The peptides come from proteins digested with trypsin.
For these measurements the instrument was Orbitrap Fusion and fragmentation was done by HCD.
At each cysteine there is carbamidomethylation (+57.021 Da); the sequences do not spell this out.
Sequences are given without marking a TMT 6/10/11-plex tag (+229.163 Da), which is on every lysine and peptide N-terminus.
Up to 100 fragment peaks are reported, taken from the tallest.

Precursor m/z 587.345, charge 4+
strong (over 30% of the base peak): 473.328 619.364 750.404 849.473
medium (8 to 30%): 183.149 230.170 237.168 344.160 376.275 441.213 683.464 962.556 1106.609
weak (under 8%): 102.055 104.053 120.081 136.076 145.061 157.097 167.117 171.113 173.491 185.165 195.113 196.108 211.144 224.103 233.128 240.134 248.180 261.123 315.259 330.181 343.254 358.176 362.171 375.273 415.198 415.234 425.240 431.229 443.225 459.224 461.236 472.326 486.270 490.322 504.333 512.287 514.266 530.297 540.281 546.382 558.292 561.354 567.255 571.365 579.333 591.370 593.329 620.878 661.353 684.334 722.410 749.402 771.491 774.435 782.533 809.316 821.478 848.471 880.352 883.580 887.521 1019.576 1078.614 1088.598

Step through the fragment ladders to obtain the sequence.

Taking the precursor at m/z 587.345 with its charge of 4+, we get a neutral mass of 2345.351 Da.

y ions read from the C-terminal end; the starting point is water plus a proton (19.018):
y1 376.275: +357.257 = K(+229.16)
y2 473.328: +97.053 = P
y4 683.464: +210.136 = perhaps L/I + P (order unknown)
y5 782.533: +99.069 = V
y6 883.580: +101.047 = T
MH+ - last y ion: 1462.78 = a gap, left open

Series: b; read from: N-terminus; start: a proton (1.007):
b1 343.254: +342.247 = L/I with the terminal +229.16
b2 490.322: +147.068 = F
b3 619.364: +129.042 = E
b4 750.404: +131.040 = M
b5 849.473: +99.069 = V
b6 962.556: +113.083 = L/I
b7 1019.576: +57.020 = G
b8 1106.609: +87.033 = S

b 1106.609 plus y 883.580 differs from the neutral mass plus two protons by 357.18 = a gap, left open

These singly charged ions give only part of the sequence: LFEMVLGS[357.18]TV[210.136]PK. L is written for L/I.

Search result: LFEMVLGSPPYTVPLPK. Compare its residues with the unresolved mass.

357.18 = PPY (calculated 357.169)
210.136 = PL (calculated 210.137)
Peptide mass: 2345.347 Da (calculated).

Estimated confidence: 99%
Peak assignments:
immonium E 102.055
immonium M 104.053
immonium F 120.081
immonium Y 136.076
GS internal 145.061
PP-CO internal 167.117
LG internal 171.113
PL-CO internal 183.149
PP internal 195.113
PL internal 211.144
whole tag 230.170
PY-CO internal 233.128
y(2)++ 237.168
PY internal 261.123
a(1) 315.259
b(1) 343.254
PYT-H2O internal 344.160
PPY internal 358.176
PYT internal 362.171
y(1) 376.275
PPYT internal 459.224
PYTV internal 461.236
y(2) 473.328
b(2) 490.322
PPYTV internal 558.292
a(3) 591.370
b(3) 619.364
y(9)++ 620.878
y(4) 683.464
a(4) 722.410
b(4) 750.404
y(5) 782.533
a(5) 821.478
b(5) 849.473
y(6) 883.580
b(6) 962.556
b(7) 1019.576
a(8) 1078.614
b(8)-H2O 1088.598
b(8) 1106.609